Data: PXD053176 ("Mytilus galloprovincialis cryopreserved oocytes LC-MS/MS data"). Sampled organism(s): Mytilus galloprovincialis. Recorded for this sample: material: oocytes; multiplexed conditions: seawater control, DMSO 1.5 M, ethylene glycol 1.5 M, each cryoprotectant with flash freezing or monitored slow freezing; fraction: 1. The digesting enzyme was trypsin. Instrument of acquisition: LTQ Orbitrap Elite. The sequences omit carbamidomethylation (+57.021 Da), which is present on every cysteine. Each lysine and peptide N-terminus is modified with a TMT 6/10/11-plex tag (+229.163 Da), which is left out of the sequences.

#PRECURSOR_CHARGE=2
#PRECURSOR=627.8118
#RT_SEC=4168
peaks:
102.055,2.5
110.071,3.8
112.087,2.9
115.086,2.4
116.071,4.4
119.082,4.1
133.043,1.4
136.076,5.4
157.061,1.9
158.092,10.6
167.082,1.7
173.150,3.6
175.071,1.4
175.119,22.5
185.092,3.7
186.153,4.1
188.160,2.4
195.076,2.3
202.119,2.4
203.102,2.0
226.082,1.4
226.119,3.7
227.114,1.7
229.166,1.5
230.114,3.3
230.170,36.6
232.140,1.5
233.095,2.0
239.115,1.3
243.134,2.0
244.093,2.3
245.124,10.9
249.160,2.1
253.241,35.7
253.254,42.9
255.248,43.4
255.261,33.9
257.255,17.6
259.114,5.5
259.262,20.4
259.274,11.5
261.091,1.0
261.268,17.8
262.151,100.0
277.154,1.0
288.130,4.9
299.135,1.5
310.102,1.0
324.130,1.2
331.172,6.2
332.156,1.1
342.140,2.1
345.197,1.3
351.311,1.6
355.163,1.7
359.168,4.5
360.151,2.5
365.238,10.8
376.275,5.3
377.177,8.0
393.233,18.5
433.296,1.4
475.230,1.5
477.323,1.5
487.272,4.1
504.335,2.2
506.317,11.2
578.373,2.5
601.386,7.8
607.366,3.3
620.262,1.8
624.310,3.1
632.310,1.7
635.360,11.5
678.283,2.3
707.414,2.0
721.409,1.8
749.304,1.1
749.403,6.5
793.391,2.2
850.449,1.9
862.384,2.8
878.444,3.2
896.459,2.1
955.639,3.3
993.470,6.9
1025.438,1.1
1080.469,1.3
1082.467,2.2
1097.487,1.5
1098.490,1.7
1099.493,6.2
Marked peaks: 175.119 [y1]; 262.151 [y2]; 377.177 [y3]; 620.262 [y5]; 749.304 [y6]; 862.384 [y7]; 393.233 [b1]; 506.317 [b2]; 635.360 [b3]; 749.403 [b4]; 878.444 [b5]; 993.470 [b6]; 158.092 [y1-NH3]; 245.124 [y2-NH3]; 359.168 [y3-H2O]; 360.151 [y3-NH3]; 365.238 [a1]; 607.366 [a3]; 721.409 [a4]; 850.449 [a5]; 102.055 [immonium E]; 112.087 [immonium R-NH3]; 136.076 [immonium Y]; 230.170 [whole tag]
Leading candidate: YLENEN[+0.9840]SR (prob. 99%)
Chemical formula: C50[13C]4H84N13[15N]O20; Monoisotopic mass: 1253.6091 Da; Mass error: -0.0 ppm; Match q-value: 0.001; Taxon: Mytilus galloprovincialis; Precursor neutral mass: 1253.609 Da